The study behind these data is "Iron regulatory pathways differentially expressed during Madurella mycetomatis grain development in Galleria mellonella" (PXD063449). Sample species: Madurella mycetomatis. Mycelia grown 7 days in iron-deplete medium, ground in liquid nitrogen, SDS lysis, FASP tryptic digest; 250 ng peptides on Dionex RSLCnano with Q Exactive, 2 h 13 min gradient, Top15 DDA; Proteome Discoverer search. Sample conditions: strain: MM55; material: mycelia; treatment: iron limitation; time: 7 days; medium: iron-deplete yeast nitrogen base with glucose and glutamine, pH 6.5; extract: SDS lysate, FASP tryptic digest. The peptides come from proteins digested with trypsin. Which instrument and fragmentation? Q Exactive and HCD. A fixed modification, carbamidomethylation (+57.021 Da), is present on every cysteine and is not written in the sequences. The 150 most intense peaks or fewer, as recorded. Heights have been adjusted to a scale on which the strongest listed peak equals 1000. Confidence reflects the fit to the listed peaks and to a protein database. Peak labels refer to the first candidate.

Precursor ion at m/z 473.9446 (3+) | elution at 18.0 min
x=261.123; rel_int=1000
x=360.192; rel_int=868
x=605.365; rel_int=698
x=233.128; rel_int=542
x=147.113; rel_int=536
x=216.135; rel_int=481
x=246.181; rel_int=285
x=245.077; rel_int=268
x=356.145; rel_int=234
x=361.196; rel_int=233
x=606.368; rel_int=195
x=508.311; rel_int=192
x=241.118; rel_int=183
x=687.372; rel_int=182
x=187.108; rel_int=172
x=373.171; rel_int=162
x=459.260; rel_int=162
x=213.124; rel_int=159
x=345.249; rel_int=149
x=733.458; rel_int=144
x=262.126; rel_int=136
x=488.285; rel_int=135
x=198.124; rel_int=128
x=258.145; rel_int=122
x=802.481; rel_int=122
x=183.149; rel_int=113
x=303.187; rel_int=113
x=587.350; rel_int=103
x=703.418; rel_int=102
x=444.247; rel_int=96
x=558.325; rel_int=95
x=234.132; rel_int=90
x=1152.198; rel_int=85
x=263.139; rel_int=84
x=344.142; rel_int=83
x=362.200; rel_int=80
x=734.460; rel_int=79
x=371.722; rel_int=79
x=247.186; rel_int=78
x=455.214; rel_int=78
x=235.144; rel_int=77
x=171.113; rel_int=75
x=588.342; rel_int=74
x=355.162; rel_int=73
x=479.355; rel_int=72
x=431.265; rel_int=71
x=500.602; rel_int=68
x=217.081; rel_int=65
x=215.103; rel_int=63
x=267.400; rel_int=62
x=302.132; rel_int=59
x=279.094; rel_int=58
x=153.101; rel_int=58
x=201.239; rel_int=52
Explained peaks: 147.113: y1 +K; 246.181: y2 +V; 345.249: y3 +V; 508.311: y4 +Y; 605.365: y5 +P; 303.187: y5(2+); 733.458: y6 +K; 258.145: b2 +KE; 373.171: b3 +D; 687.372: b6 +VSK; 588.342: y5-17; 241.118: b2-17; 355.162: b3-18; 356.145: b3-17; 455.214: b4-17; 302.132: DVS internal; 360.192: PYV internal; 459.260: PYVV internal; 488.285: KPYV internal; 247.186: y2 M+1; 361.196: PYV internal M+1; 362.200: PYV internal M+2; 606.368: y5 M+1; 734.460: y6 M+1
Top hit: KEDVSKKPYVVK (99%)
Modified residues: none | Calculated mass: 1418.8133 Da | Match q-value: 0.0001 | Protein match: 60S ribosomal protein L8 (MMYC01_206760, A0A175VVQ7) | Location: 113-124 | Precursor neutral mass: 1418.812 Da | Residues whose order the peaks leave open: K1-E2, V4-K6